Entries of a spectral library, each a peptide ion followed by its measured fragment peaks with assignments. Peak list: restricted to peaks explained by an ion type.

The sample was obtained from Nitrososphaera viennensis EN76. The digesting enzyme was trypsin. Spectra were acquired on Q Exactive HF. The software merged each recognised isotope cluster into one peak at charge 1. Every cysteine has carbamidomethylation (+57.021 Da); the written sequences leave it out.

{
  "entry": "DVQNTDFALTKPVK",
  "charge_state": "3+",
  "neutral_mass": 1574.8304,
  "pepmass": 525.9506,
  "mz_array": [120.08, 129.10, 130.09, 147.11, 169.13, 187.11, 188.10, 197.13, 198.09, 199.07, 215.10, 216.10, 217.08, 219.11, 226.15, 228.13, 230.15, 243.11, 325.22, 331.12, 334.14, 343.23, 378.75, 471.33, 572.38, 672.37, 685.46, 756.50, 903.57, 1018.59, 1101.63, 1119.64, 1215.67, 1233.68, 1343.73, 1344.72, 1361.73],
  "intensity_array": [14, 11, 5, 12, 4, 100, 2, 5, 3, 2, 18, 4, 3, 2, 3, 2, 5, 3, 4, 2, 2, 34, 3, 10, 17, 8, 23, 28, 17, 18, 3, 13, 5, 8, 4, 31, 4],
  "ann": ["imm(F)", "y1-H2O", "y1-NH3", "y1", "PV-CO internal", "a2", "NT-CO internal", "PV internal", "NT-H2O internal", "TD-H2O internal", "b2", "NT internal", "TD internal", "FA internal", "KP internal", "VQ internal", "TK internal", "QN internal", "y3-H2O", "NTD internal", "DFA internal", "y3", "y7++", "y4", "y5", "y12-H2O++", "y6", "y7", "y8", "y9", "y10-H2O", "y10", "y11-H2O", "y11", "y12-H2O", "y12-NH3", "y12"]
}
Probability: 99%